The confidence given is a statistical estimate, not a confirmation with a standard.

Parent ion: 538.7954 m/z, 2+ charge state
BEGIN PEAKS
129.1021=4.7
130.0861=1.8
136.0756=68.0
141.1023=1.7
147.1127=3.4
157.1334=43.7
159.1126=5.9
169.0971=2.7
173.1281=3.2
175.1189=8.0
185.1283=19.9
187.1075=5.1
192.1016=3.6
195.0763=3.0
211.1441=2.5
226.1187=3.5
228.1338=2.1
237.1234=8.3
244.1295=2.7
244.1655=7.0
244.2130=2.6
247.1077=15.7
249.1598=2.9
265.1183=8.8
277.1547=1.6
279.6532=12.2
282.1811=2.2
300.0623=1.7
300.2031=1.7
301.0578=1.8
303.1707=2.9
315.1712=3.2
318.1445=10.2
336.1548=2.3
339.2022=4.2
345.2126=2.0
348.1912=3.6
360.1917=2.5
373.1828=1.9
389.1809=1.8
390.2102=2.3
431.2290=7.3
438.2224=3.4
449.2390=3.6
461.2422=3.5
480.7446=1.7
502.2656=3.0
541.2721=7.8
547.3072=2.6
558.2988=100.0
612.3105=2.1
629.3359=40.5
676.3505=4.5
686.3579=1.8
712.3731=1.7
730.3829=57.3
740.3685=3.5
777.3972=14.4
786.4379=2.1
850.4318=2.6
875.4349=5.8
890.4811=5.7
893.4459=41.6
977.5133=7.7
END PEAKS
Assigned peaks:
147.1127	y1
244.1655	y2
345.2126	y3
547.3072	y5
676.3505	y6
777.3972	y7
890.4811	y8
977.5133	y9
187.1075	b2
129.1021	y1-H2O
130.0861	y1-NH3
480.7446	y9-NH3++
169.0971	b2-H2O
282.1811	b3-H2O
159.1126	a2
Best match: VSITETTTPK [90%]
Modified residues: none | Elemental formula: C46H81N11O18 | Matched intensity: 12% | Protein match: LIM zinc finger domain containing protein (EHI_004170, C4LYP1) | Taxon: Entamoeba histolytica | Precursor neutral mass: 1075.576 Da | Stretches of unproven order: none

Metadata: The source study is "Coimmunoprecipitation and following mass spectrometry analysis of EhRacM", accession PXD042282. Organism: Entamoeba histolytica HM-1:IMSS. Recorded for this sample: strain: HM-1:IMSS; material: trophozoites; genotype: empty vector (pEhEx-HA mock); treatment: DSP crosslinking; medium: BIS medium; extract: anti-HA co-immunoprecipitation eluate. The digest was prepared with trypsin. MS instrument: Orbitrap Fusion Lumos.